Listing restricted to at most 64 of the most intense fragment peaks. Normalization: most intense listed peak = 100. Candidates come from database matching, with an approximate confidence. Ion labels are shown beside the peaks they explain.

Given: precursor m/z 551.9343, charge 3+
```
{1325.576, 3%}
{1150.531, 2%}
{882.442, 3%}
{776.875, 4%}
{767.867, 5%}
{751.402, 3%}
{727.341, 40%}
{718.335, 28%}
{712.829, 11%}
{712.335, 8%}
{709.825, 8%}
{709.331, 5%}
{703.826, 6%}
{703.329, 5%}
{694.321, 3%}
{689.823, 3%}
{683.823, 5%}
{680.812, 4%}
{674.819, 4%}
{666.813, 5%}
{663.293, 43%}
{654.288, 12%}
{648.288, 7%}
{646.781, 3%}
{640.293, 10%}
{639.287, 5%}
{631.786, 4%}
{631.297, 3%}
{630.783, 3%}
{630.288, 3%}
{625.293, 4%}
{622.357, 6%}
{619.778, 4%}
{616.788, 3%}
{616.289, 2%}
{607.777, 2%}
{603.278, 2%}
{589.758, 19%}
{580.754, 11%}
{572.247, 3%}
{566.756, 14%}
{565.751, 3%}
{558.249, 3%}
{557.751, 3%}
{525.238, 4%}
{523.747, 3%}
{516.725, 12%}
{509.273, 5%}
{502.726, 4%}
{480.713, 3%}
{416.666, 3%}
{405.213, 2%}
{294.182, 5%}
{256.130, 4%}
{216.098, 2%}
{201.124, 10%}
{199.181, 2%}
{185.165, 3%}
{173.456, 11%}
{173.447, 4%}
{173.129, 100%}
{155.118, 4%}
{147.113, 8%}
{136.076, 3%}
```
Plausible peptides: unassigned
Precursor neutral mass: 1652.781 Da

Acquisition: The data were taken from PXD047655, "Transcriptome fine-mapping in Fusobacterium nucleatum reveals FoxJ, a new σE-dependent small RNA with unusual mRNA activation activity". Taxon: Fusobacterium nucleatum subsp. nucleatum ATCC 23726. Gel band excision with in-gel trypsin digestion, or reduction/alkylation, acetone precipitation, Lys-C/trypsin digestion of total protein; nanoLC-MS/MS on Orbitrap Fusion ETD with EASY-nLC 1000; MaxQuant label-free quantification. Conditions of this sample: strain: ATCC 23726; material: cells; genome: NZ_CP028109.1. Digest: trypsin. The peptide ions were fragmented by HCD; the mass spectrometer was Orbitrap Fusion.